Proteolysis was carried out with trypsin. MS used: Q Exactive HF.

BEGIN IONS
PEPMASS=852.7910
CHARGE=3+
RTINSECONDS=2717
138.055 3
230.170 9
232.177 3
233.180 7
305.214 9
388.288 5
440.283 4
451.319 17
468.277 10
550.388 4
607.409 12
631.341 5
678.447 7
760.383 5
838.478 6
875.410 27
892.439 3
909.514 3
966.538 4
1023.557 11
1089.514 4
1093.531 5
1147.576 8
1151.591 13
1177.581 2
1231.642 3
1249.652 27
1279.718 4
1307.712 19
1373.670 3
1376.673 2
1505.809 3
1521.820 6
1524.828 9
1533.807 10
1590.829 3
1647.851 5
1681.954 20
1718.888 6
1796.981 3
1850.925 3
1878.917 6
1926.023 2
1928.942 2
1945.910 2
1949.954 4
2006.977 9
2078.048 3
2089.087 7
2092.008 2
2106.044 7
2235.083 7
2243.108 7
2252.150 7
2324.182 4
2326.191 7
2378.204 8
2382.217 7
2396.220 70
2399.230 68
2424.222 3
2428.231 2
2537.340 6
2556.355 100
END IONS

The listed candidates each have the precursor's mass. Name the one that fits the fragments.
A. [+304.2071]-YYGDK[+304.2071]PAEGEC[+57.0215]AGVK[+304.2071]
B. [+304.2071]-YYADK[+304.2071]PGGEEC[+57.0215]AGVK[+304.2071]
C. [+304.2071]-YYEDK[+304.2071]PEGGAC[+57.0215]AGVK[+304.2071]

Option C.

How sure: very high
Peak annotations: {"tag ion": 305.214, "a1": 440.283, "y1": 451.319, "b1": 468.277, "y2": 550.388, "y3": 607.409, "b2": 631.341, "y4": 678.447, "b3": 760.383, "y5": 838.478, "b4": 875.410, "y6": 909.514, "y7": 966.538, "y8": 1023.557, "y10-H2O": 1231.642, "y10": 1249.652, "a5": 1279.718, "b5": 1307.712, "a7": 1505.809, "b7": 1533.807, "b8": 1590.829, "b9": 1647.851, "y11": 1681.954, "b10": 1718.888, "y12": 1796.981, "a11": 1850.925, "b11": 1878.917, "y13": 1926.023, "b12": 1949.954, "b13": 2006.977, "a14": 2078.048, "y14": 2089.087, "b14": 2106.044, "p": 2556.355}